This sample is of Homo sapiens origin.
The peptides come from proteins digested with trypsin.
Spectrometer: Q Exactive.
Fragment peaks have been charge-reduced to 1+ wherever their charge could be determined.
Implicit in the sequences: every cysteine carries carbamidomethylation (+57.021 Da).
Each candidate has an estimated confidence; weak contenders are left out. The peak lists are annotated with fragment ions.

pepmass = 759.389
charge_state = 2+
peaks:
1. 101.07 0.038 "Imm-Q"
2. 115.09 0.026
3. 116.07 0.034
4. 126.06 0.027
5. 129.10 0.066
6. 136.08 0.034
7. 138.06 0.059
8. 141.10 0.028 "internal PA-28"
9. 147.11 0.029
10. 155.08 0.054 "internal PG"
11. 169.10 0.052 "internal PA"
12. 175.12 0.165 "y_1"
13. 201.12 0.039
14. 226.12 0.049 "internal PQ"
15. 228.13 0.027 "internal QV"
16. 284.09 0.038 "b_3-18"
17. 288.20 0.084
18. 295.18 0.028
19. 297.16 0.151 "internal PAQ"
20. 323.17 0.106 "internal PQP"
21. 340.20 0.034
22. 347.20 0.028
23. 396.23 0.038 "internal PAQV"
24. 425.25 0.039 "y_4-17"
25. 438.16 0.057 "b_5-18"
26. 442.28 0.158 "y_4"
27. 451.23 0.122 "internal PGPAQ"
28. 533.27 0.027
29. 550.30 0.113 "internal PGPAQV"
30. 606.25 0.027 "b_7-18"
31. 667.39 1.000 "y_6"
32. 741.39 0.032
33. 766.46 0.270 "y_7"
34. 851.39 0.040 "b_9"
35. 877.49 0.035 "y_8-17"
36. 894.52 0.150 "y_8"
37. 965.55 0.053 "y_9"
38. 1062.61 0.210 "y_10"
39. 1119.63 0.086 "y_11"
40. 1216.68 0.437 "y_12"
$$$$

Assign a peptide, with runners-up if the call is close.
* EGDPGPAQVPQPAVR 99%

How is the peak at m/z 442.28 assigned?
m/z 442.28 is assigned as y_4, that is, the last 4 residues (PAVR), charge 1+.

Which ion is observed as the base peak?
That's y_6 at m/z 667.39, in other words the last 6 residues (PQPAVR), charge 1+.